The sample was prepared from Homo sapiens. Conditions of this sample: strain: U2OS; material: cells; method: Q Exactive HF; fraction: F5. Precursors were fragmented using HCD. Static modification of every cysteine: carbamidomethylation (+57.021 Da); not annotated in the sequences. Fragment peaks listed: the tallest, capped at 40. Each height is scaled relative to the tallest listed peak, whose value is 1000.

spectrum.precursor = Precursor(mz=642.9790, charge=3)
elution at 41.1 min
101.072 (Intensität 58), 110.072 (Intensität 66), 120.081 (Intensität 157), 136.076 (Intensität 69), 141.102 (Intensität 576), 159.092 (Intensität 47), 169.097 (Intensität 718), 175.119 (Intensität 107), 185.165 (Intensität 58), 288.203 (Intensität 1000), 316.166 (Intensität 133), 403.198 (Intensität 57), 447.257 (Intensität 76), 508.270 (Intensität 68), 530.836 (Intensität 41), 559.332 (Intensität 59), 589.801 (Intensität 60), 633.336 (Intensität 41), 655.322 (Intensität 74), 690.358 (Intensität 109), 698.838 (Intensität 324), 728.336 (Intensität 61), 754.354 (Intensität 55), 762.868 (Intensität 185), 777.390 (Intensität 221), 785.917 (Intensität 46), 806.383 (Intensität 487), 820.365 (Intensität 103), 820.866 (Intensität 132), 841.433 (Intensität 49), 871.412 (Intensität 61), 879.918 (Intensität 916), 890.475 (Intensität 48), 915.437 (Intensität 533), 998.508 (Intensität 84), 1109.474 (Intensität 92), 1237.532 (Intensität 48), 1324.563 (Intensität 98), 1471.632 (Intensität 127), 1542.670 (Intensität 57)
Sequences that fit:
  PAFSQSMYPFPDRDLR, high
Molecular formula: C87H127N23O25S
Error: +3.0 ppm
Protein: Histone-lysine N-methyltransferase MECOM (MECOM, Q03112)
Position in protein: 701-716
Order not shown by the fragments: P9-D12, R13-D14
Assignments:
175.119: y1
288.203: y2
559.332: y4
508.270: y8²⁺
589.801: y9²⁺
655.322: y10²⁺
698.838: y11²⁺
762.868: y12²⁺
806.383: y13²⁺
879.918: y14²⁺
915.437: y15²⁺
169.097: b2
316.166: b3
403.198: b4
820.365: b14²⁺
998.508: y8-NH3
754.354: y12-NH3²⁺
871.412: y14-NH3²⁺
141.102: a2
728.336: int. PFPDRD
101.072: imm(Q)
120.081: imm(F)
136.076: imm(Y)
820.866: b14²⁺ isotope